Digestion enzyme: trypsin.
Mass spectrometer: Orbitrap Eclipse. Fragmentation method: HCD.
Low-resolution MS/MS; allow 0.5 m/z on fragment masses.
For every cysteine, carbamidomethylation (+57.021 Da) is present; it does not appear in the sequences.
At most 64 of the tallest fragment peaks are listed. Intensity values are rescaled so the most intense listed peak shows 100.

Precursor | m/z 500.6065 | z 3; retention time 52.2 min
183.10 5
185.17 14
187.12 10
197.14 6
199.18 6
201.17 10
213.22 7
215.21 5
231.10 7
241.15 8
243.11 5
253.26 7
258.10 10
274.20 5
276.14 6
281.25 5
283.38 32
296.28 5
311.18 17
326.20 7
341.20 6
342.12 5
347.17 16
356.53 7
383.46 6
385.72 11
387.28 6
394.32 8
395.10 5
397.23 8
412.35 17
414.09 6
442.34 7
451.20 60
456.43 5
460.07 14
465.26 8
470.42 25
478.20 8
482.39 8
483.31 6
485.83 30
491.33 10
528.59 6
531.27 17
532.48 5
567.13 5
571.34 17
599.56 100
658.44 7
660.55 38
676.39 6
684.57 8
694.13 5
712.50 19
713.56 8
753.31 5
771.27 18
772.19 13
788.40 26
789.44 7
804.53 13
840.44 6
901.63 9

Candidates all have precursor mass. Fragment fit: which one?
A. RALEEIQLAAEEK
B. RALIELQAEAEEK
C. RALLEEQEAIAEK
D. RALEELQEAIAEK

The answer is D, RALEELQEAIAEK. b and y ions matched to peaks: 13 for A, 5 for B, 12 for C and 16 for D.

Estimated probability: 0.99
Ions assigned: y2 276.14, b3 341.20, y3 347.17, y8++ 451.20, b4 470.42, y5 531.27, y10-H2O++ or a5 571.34, b5 599.56, y6 660.55, b6 712.50, b6 13C 713.56, y7 788.40, y7 13C 789.44, b7 840.44, y8 901.63